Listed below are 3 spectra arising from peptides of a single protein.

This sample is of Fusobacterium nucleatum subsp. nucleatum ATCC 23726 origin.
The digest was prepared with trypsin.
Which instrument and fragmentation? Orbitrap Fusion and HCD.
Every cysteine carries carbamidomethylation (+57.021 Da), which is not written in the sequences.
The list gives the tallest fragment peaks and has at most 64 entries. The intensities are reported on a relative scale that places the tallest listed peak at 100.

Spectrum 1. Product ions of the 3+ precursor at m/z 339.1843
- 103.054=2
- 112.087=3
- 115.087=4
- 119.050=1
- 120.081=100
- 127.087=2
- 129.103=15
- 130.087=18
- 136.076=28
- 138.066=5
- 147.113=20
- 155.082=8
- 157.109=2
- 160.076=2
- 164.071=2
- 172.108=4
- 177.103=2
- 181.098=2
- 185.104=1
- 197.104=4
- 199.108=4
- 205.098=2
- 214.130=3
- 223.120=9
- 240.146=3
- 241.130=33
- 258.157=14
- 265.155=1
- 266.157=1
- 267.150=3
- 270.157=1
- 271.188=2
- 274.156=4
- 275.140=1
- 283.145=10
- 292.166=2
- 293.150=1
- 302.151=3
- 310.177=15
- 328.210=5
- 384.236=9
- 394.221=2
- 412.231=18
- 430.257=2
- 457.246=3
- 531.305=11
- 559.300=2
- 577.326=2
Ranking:
  TRPGFFYK (confidence 99%)
Marked peaks: imm F = 120.081, b2-NH3 = 241.130, imm Y = 136.076, y1 = 147.113, b4 = 412.231, y1-NH3 = 130.087, y1-H2O = 129.103, y2 = 310.177, b2 = 258.157, a5 = 531.305, a4 = 384.236, PG internal = 155.082, PGF internal = 302.151, b2-H2O = 240.146, y3 = 457.246, imm R-NH3 = 112.087, y2-H2O = 292.166, GF-CO internal = 177.103, b5 = 559.300, b4-H2O = 394.221, GF internal = 205.098, PG-CO internal = 127.087, y2-NH3 = 293.150

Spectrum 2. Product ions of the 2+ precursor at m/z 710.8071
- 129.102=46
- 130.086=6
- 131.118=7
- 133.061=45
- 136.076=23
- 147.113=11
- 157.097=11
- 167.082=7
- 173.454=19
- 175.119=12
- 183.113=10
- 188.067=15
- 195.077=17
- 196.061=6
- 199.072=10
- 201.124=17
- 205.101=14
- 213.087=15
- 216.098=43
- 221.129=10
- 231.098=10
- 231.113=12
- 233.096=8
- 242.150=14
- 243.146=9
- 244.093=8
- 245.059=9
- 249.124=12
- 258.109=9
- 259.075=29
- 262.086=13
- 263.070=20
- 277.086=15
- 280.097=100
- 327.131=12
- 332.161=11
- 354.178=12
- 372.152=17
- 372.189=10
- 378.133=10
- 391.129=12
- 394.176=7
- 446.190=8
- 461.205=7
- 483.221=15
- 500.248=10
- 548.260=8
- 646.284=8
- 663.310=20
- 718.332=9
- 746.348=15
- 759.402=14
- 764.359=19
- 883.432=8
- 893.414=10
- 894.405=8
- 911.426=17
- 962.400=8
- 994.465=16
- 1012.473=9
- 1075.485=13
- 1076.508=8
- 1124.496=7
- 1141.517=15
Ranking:
  KNEQYTFTEM[Oxidation]N (confidence 99%)
Marked peaks: y2 = 280.097, y1 = 133.061, y2-CH4SO = 216.098, EM[Oxidation]-H2O internal = 259.075, imm Y = 136.076, b5 = 663.310, y2-NH3 = 263.070, b6 = 764.359, b7 = 911.426, NEQ internal = 372.152, b8-H2O = 994.465, b6-H2O = 746.348, EM[Oxidation] internal = 277.086, b4-NH3 = 483.221, b9 = 1141.517, TE-H2O internal = 213.087, y2-H2O = 262.086, y3-H2O = 391.129, b3-H2O = 354.178, TF-H2O internal = 231.113, TF internal = 249.124, b5^2+ = 332.161, b4 = 500.248, TE internal = 231.098, b3 = 372.189, TEM[Oxidation] internal = 378.133, b7-H2O = 893.414, TF-CO internal = 221.129, b2 = 243.146, b8 = 1012.473, EQ internal = 258.109, y4-CH4SO = 446.190, b5-NH3 = 646.284, b7-NH3 = 894.405, NE internal = 244.093, a7 = 883.432, b9-NH3 = 1124.496

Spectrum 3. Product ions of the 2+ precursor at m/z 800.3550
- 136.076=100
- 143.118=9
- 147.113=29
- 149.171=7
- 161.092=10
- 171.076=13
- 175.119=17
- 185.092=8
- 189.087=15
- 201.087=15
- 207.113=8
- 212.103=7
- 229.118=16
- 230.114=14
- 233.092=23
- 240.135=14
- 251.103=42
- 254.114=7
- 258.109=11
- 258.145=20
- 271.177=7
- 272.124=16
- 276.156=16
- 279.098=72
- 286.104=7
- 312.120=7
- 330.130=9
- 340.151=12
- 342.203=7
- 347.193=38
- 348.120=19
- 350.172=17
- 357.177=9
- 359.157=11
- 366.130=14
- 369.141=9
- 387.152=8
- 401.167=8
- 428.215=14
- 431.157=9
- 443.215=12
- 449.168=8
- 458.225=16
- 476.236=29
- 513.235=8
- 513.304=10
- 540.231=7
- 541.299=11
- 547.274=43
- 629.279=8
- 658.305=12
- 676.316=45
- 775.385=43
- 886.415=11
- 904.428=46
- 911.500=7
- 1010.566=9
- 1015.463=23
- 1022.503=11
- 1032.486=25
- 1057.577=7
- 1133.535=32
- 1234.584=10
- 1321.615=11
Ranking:
  YDSTTQEVEAEAEK (confidence 99%)
Marked peaks: imm Y = 136.076, b2 = 279.098, y8 = 904.428, y6 = 676.316, y7 = 775.385, y5 = 547.274, a2 = 251.103, y3 = 347.193, y10 = 1133.535, y1 = 147.113, y4 = 476.236, y9 = 1032.486, y9-NH3 = 1015.463, y2-H2O = 258.145, b3-H2O = 348.120, y2 = 276.156, AEA internal = 272.124, EV internal = 229.118, y4-H2O = 458.225, ST internal = 189.087, EA internal = 201.087, TQ internal = 230.114, b3 = 366.130, ST-H2O internal = 171.076, y6-H2O = 658.305, TQE internal = 359.157, QE internal = 258.109, y12 = 1321.615, y8-H2O = 886.415, y11 = 1234.584, ST-CO internal = 161.092, EAE internal = 330.130, QEV internal = 357.177, EAEA internal = 401.167, b4-H2O = 449.168, TQ-H2O internal = 212.103, EAE-H2O internal = 312.120, AEA-H2O internal = 254.114

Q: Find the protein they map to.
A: DUF2846 domain-containing protein (HMPREF0397_0730, D5RBZ5).

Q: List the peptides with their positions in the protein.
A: TRPGFFYK (102-109), YDSTTQEVEAEAEK (115-128), KNEQYTFTEMN (137-147).

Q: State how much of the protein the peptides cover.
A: Sequence coverage: 33/147 residues, 22%.